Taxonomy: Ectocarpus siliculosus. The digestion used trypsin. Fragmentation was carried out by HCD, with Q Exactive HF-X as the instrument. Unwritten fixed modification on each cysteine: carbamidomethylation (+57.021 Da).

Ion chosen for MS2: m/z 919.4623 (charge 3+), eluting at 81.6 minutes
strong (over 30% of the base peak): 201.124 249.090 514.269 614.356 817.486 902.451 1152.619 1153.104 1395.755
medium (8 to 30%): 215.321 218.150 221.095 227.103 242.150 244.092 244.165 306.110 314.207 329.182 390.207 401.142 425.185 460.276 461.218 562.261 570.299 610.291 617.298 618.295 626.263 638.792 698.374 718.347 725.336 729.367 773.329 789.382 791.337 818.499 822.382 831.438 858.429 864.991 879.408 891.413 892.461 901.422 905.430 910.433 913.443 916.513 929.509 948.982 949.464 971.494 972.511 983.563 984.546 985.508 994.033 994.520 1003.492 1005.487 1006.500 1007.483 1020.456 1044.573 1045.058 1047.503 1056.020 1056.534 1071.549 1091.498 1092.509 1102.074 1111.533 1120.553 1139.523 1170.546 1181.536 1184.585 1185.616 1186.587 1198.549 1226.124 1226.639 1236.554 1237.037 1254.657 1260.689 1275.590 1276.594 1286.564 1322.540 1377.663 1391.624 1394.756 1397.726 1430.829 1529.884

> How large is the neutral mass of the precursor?
Applying (m/z − 1.00728) × 3 yields 2755.365 Da.

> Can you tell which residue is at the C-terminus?
Residue: lysine (K).

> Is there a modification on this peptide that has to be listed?
Yes, this peptide has oxidation on M1.

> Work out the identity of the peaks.
y2 +AK 218.15, y4 +LE 460.28, y7 +PFL 817.49, y13 1430.83, y14 +V 1529.88, y16^2 +AQ 864.99, y17^2 +E 929.51, y18^2 +E 994.03, y19^2 +T 1044.57, y20^2 +D 1102.07, y21^2 +T 1152.62, y22^2 +F 1226.12, y23^2 +G 1254.66, b2 +M(ox)T 249.09, b3 +G 306.11, b20^2 1092.51, y2-NH3 201.12, y3-H2O 329.18, y18-NH3^2 985.51, a2 221.10, parent-H2O^3 913.44

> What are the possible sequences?
  M(ox)TGFTDTEEAQVGLTDKVPFLLEAK	99%

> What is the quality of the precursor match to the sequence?
m/z (calc) = 919.4615; error = +0.9 ppm.

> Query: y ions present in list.
y2, y4, y7, y13, y14, y16, y17, y18, y19, y20, y21, y22 and y23.